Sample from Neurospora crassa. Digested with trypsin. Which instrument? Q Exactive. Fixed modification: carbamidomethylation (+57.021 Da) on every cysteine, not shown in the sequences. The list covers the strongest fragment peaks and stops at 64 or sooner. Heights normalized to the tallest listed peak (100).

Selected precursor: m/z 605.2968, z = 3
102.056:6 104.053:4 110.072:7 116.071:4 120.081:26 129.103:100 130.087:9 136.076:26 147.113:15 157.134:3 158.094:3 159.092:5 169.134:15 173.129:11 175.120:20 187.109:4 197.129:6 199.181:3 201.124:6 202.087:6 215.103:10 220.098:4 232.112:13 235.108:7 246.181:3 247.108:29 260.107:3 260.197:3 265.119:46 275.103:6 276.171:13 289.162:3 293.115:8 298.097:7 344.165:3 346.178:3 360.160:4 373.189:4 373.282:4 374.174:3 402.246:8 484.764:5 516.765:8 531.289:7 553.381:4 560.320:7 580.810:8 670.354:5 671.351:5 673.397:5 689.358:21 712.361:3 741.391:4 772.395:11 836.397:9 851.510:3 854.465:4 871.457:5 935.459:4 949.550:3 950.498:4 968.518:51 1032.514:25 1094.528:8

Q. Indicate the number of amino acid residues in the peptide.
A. Its length is 15 residues.

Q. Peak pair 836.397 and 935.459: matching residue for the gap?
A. Gap 99.062: valine (V), residue mass 99.068.

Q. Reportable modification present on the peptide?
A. Yes - oxidation on M9.

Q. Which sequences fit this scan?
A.
1. EYVDFKPVM[+15.9949]GTELNR: 99%

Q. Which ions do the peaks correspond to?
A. a_1 = 102.056, immonium M = 104.053, immonium F = 120.081, immonium Y = 136.076, y_1-NH3 = 158.094, y_1 = 175.120, a_2 = 265.119, b_2-H2O = 275.103, y_2 = 289.162, b_2 = 293.115, int. PVM[+15.9949] = 344.165, b_3-H2O = 374.174, y_3 = 402.246, y_9-CH4SO(2+) = 484.764, y_9(2+) = 516.765, y_4 = 531.289, y_10(2+) = 580.810, y_6-H2O = 671.351, y_6 = 689.358, y_7-CH4SO = 772.395, y_7 = 836.397, y_8 = 935.459, y_9-CH4SO = 968.518, y_9 = 1032.514